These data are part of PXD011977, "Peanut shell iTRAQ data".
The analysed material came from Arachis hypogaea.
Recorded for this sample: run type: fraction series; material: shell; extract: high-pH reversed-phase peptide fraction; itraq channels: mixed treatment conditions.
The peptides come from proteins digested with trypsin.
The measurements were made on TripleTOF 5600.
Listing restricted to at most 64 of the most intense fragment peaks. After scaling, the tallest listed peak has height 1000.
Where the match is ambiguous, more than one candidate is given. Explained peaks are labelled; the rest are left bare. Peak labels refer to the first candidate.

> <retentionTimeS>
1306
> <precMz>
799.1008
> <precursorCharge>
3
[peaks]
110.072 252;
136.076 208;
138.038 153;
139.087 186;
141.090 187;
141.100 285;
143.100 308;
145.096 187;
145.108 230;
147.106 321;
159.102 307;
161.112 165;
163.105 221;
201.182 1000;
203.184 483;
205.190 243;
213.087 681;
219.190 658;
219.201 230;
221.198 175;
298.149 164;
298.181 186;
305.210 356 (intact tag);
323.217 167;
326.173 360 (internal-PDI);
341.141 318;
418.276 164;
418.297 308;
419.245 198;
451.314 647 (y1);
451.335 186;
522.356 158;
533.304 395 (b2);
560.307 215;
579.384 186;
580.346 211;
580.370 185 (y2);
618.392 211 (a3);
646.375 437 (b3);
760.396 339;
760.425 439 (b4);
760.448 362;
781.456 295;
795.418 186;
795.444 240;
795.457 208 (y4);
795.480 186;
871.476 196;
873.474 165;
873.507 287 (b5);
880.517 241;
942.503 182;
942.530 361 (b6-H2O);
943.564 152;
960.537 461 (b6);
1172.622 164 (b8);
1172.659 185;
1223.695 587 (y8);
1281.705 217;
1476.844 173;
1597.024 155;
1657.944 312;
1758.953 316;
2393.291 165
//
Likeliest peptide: (itraq8)-NNINLSPDISEVSQEK(itraq8)
P(correct): 99%
Modifications: an iTRAQ 8-plex tag on the N-terminus and an iTRAQ 8-plex tag on K16 | Elemental formula: C88[13C]14H171N27[15N]2O36 | Precursor mass error: -1.9 ppm | Intensity explained: 28% | Bond coverage: 9 of 15 | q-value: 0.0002 | Protein match: MINDY deubiquitinase domain-containing protein (Ahy_B05g079158, A0A444Z918) | Residues: 83-98 | Taxon: Arachis hypogaea | Residues whose order the peaks leave open: N1-N2, P7-D8, I9-V12, S13-Q14